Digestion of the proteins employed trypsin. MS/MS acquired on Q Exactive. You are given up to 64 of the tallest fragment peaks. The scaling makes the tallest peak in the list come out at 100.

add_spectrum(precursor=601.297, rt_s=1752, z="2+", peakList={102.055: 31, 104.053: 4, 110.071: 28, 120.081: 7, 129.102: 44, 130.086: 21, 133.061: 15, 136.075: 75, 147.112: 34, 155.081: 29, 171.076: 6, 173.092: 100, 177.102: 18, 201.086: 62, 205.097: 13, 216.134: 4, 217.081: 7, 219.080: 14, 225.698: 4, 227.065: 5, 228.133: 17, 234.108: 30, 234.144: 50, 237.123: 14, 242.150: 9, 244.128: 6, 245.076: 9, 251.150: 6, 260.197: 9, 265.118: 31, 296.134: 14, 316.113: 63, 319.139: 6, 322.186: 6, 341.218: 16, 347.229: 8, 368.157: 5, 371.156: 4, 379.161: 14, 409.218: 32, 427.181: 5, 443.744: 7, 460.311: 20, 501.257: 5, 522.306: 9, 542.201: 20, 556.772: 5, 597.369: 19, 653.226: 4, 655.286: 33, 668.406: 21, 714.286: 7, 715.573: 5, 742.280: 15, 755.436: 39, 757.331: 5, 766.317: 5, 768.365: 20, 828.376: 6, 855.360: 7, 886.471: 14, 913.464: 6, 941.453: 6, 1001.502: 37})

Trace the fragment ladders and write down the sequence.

The neutral mass is 1200.579 Da for the 2+ precursor at m/z 601.297.

y ladder, starting at 19.018 for water plus a proton, read from the C-terminus:
y1 147.112: +128.094 = K
y2 234.144: +87.032 = S
y3 347.229: +113.085 = L/I
y4 460.311: +113.082 = L/I
y5 597.369: +137.058 = H
y6 668.406: +71.037 = A
y7 755.436: +87.030 = S
y8 886.471: +131.035 = M
y9 1001.502: +115.031 = D
Going from the last y ion to the whole peptide (MH+): 200.08 = a gap that could be A + E

b ions: N-terminus first, starting mass one proton (1.007):
b2 201.086: +200.079 = a gap that could be A + E
b3 316.113: +115.027 = D
b ion 742.280: +426.167 = a gap (residues unknown)
b ion 855.360: +113.080 = L/I
Delta mass, final b ion to full peptide (MH+ minus water): 328.22 = a gap (residues unknown)

Result: <gap 200.079>DMSAHLLSK, incomplete where a mass is shown. Mass does not tell L from I, so L stands for either.

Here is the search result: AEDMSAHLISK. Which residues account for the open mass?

AE weighs 200.080, for the gap of 200.079.
The peptide's calculated mass is 1200.581 Da.

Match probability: 99%
Ion assignments:
imm(E): 102.055
imm(M): 104.053
imm(H): 110.071
y1-H2O: 129.102
y1-NH3: 130.086
y1: 147.112
a2: 173.092
b2: 201.086
y2-H2O: 216.134
int(ED-CO): 217.081
int(MS): 219.080
int(ED-H2O): 227.065
y2: 234.144
int(ED): 245.076
int(HL): 251.150
int(SAH): 296.134
b3: 316.113
int(AHL): 322.186
y3: 347.229
int(SAHL): 409.218
y8^2: 443.744
y4: 460.311
y9^2: 501.257
y10-H2O^2: 556.772
y5: 597.369
y6: 668.406
a7: 714.286
b7: 742.280
y7: 755.436
b8: 855.360
y8: 886.471
y9: 1001.502